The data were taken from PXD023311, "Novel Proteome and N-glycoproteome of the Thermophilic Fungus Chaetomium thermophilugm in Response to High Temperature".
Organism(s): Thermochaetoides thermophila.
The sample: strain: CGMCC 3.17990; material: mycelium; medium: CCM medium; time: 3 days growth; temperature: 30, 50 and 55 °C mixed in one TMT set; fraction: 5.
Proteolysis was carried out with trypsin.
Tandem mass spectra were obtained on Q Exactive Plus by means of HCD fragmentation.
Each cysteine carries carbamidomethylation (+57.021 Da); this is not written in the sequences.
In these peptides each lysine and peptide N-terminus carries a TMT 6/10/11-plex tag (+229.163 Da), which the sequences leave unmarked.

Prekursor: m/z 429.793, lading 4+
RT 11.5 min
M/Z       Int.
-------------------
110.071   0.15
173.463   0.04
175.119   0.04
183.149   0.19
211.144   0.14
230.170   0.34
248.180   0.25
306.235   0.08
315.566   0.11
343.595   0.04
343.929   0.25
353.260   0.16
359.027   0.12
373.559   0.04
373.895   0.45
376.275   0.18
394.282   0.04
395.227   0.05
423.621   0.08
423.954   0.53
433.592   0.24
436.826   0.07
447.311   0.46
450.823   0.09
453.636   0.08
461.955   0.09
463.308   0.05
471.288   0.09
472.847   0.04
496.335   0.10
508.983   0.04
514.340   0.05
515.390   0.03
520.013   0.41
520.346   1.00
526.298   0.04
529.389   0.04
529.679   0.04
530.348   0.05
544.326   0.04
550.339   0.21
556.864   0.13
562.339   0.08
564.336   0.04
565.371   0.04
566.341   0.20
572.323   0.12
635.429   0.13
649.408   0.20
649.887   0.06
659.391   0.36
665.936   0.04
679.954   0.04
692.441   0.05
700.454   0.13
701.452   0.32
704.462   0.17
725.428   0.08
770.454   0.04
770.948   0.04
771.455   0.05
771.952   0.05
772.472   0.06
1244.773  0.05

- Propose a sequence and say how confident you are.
  KKLPDAK (high)

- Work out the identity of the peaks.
  423.954 [b5+++], 447.311 [y2], 659.391 [y4], 230.170 [cleaved tag], 376.275 [y1], 353.260 [b3+++], 635.429 [b5++], 315.566 [b2+++], 562.339 [y3], 772.472 [y5], 529.389 [b3++], 544.326 [y3-H2O], 472.847 [b2++], 565.371 [y6++]

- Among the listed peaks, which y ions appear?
  y1, y2, y3, y4, y5 and y6.

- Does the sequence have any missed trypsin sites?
  2 (after K1 and K2).

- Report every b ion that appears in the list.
  b2, b3 and b5.

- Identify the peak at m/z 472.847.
  m/z 472.847 is due to b2++, that is, the first 2 residues (KK), charge 2+.